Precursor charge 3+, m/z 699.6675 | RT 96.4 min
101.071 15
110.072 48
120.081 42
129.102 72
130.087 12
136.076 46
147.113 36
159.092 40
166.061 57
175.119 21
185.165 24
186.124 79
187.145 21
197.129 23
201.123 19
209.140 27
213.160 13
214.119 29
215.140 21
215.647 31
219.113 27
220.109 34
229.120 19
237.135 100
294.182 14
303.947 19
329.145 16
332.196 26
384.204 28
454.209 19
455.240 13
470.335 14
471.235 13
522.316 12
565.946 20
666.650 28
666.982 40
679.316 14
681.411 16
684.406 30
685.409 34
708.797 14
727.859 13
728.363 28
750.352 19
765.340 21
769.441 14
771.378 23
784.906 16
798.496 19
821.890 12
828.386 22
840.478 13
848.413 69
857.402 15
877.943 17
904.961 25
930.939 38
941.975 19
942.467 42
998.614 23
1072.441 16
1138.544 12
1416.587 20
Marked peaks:
- y1 +K, 147.113
- y2 +F, 294.182
- y3 +C[Carbamidomethyl], 454.209
- y6 +KMD, 828.386
- y8 +DE, 1072.441
- y11 +GTW, 1416.587
- y11^2, 708.797
- y12^2 +L, 765.340
- y13^2 +L, 821.890
- y14^2 +A, 857.402
- y15^2 +F, 930.939
- y16^3 +H, 666.650
- b2 +VH, 237.135
- b3 +F, 384.204
- b4 +A, 455.240
- b6 +LL, 681.411
- y1-H2O, 129.102
- y1-NH3, 130.087
- y14-H2O^2, 848.413
- a2, 209.140
- int. FAL, 332.196
- imm H, 110.072
- imm F, 120.081
- imm W, 159.092
- y16^3 isotope, 666.982
Candidate: VHFALLGTWDEKMDC[Carbamidomethyl]FK - very high, 99%
Chemical formula: C96H141N23O26S2
Monoisotopic mass: 2095.9860 Da
Mass error: -2.5 ppm
Matched intensity: 46%
Backbone bonds with an ion: 11 of 16
From protein: Oxysterol-binding protein 1 (Osbp, Q3B7Z2)
Residues: 636-652
Taxon: Mus musculus

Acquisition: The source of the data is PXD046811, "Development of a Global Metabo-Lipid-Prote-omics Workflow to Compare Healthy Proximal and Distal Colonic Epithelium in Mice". Material from Mus musculus was analysed. Sample conditions: genotype: wild type; health: healthy. The protease here was trypsin. The instrument in this experiment was Q Exactive HF-X; ions were fragmented by HCD.